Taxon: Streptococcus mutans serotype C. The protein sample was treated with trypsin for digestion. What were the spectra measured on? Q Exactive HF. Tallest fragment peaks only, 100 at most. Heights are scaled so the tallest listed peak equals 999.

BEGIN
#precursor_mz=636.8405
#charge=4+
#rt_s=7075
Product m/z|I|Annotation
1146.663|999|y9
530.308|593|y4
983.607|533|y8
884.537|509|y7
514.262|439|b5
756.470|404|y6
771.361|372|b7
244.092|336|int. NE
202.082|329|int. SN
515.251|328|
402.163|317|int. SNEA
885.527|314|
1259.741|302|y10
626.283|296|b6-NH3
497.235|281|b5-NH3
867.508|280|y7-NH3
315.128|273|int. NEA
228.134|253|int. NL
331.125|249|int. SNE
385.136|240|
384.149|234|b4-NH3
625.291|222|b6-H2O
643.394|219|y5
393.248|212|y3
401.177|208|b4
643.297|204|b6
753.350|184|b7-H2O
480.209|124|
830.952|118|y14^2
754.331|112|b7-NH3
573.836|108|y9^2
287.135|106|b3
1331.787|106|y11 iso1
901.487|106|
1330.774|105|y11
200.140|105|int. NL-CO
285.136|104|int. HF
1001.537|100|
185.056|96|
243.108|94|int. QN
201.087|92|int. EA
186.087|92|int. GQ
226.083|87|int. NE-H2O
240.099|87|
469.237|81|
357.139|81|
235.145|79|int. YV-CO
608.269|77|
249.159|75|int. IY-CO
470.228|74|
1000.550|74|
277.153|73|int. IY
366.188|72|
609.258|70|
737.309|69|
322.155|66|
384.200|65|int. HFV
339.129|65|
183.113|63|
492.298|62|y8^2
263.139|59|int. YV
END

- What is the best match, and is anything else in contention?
  1) TGQNLEQLSNEAIYVQLLHFVK (prob. 0.99)